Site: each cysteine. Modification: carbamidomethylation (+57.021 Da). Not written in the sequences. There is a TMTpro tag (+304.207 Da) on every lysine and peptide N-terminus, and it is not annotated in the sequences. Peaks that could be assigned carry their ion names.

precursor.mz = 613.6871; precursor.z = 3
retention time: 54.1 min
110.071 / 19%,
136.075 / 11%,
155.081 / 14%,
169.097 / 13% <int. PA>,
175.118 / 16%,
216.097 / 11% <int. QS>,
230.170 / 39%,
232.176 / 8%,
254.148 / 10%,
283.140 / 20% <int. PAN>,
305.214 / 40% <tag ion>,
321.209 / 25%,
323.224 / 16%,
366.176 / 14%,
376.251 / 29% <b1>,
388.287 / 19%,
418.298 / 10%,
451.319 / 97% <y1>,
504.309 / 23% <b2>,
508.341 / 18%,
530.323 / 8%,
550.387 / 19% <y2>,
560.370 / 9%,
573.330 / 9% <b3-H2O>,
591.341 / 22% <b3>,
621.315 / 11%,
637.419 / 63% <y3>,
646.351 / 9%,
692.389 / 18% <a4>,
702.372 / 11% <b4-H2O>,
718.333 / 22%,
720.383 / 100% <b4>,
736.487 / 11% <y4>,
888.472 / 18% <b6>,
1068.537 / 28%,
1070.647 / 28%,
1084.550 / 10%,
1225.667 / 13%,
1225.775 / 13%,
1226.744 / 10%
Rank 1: AQSEPANTVSVK, 99%
Modifications: only the fixed ones; Elemental formula: C67[13C]14H137N17[15N]4O26; Intensity explained: 57%; Backbone bonds with an ion: 9 of 11; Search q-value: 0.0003; Taxon: Mus musculus; Measured neutral mass: 1838.039 Da

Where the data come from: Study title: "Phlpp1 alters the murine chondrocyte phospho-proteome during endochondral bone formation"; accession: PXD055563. The sample material stems from Mus musculus. Sample conditions: material: chondrocytes; extract: total protein (unenriched); fraction: 02. Digested with trypsin. The instrument in this experiment was Orbitrap Fusion Lumos.